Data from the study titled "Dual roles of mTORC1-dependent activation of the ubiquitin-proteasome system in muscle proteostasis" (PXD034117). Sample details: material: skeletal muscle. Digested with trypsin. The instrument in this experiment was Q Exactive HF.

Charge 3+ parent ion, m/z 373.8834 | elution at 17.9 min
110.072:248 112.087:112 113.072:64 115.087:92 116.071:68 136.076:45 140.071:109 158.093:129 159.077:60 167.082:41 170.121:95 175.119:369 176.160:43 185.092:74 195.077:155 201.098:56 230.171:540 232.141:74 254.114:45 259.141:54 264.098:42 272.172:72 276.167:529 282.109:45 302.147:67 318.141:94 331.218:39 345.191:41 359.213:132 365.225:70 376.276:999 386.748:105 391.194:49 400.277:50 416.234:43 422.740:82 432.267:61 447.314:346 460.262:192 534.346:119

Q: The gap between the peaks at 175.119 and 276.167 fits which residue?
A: The residue mass of threonine (T) is 101.048, which matches the gap of 101.048.

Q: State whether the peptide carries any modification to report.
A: Yes. Modification entry: a TMT 6/10/11-plex tag on the N-terminus.

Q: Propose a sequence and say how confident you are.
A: [TMT6plex]-ETIRDTR
Confidence: confident

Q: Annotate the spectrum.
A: y1+ at 175.119 | y2+ at 276.167 | y3+ at 391.194 | b1+ at 359.213 | b2+ at 460.262 | b4++ at 365.225 | b5++ at 422.740 | y1-NH3+ at 158.093 | y2-NH3+ at 259.141 | a1+ at 331.218 | a2+ at 432.267 | imm. R-NH3 at 112.087 | cleaved tag at 230.171

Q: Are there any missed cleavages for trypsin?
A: Total missed: 1 (after R4).

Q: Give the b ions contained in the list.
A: b1, b2, b4 and b5.

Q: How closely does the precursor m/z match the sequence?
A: The computed m/z is 373.8822; the error is therefore +3.3 ppm.